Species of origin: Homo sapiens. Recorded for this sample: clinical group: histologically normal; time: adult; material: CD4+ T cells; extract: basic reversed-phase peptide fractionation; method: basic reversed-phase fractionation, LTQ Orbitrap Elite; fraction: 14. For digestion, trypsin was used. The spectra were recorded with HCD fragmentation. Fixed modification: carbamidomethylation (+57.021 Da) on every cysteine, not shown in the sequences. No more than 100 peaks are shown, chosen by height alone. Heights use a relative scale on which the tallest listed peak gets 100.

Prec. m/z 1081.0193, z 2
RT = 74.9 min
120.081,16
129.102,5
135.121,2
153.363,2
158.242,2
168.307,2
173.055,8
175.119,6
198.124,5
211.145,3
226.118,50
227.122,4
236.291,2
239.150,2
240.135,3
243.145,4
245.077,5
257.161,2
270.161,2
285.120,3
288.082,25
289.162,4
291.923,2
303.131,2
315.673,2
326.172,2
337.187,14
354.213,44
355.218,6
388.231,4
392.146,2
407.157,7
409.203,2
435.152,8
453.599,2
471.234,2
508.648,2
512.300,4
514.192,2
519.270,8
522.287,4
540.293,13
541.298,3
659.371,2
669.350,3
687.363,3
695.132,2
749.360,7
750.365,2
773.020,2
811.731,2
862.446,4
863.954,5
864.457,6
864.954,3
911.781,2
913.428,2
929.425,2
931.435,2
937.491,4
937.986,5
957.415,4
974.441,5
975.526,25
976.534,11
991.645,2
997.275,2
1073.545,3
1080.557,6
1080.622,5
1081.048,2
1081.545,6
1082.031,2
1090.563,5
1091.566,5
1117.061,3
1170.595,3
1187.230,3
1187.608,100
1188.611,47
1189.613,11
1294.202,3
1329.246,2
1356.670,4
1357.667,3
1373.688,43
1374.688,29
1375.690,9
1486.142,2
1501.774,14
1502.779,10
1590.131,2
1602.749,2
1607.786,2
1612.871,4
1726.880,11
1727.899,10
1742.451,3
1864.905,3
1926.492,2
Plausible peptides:
1. (+43.01)-EDFPQKWPDLLTEMVNR [99%]
PTMs: carbamylation on the N-terminus; Molecular formula: C96H145N25O30S; Calculated mass: 2160.0310 Da; Mass error: -3.2 ppm; Source protein: Exportin-2 (CSE1L, P55060); Protein's organism: Homo sapiens; Order taken from the database: P4-Q5, T12-E13
Marked peaks: 120.081 -> immonium F, 173.055 -> b1, 175.119 -> y1, 198.124 -> int. PQ-28, 226.118 -> int. PQ, 227.122 -> int. PQ+i, 257.161 -> int. QK, 288.082 -> b2, 289.162 -> y2, 326.172 -> int. PDL, 354.213 -> int. PQK, 355.218 -> int. PQK+i, 388.231 -> y3, 407.157 -> a3, 435.152 -> b3, 514.192 -> b4-18, 519.270 -> y4, 540.293 -> int. PQKW, 541.298 -> int. PQKW+i, 669.350 -> int. PDLLTE, 749.360 -> y6, 750.365 -> y6+i, 862.446 -> y7, 863.954 -> y14^2, 864.457 -> y14^2+i, 864.954 -> y14^2+2i, 937.491 -> y15^2, 937.986 -> y15^2+i, 957.415 -> b7-17, 974.441 -> b7, 975.526 -> y8, 976.534 -> y8+i, 1090.563 -> y9, 1091.566 -> y9+i, 1187.608 -> y10, 1188.611 -> y10+i, 1189.613 -> y10+2i, 1356.670 -> y11-17, 1357.667 -> y11-17+i, 1373.688 -> y11, 1374.688 -> y11+i, 1375.690 -> y11+2i, 1501.774 -> y12, 1502.779 -> y12+i, 1726.880 -> y14